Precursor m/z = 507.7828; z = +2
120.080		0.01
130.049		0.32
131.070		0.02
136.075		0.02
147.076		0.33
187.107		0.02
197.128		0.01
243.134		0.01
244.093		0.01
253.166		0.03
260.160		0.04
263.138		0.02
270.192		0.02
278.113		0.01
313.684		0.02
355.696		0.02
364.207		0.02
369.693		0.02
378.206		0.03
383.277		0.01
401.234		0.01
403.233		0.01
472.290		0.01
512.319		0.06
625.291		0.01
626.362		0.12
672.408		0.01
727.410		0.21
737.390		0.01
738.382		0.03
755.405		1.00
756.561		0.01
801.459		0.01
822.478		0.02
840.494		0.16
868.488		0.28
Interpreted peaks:
mz,ion
130.049,y1-NH3+
147.076,y1+
243.134,y2-NH3+
244.093,EN internal
253.166,b2-NH3+
260.160,y2+
270.192,b2+
313.684,b5++
369.693,b6-NH3++
378.206,b6++
383.277,b3+
512.319,b4+
626.362,b5+
727.410,a6+
737.390,b6-H2O+
738.382,b6-NH3+
755.405,b6+
840.494,a7+
868.488,b7+
Hits: {"IRLENEIQ": "99%"}
Modifications: none
Elemental formula: C43H75N13O15
Theoretical neutral mass: 1013.5506 Da
Error: +0.5 ppm
Intensity explained: 92%
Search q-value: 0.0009
Precursor neutral mass: 1013.551 Da
Cleavage: one end was not made by the enzyme

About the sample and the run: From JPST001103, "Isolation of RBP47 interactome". Derived from Arabidopsis thaliana. Proteolytic enzyme: trypsin. Mass spectrometer used: LTQ Orbitrap.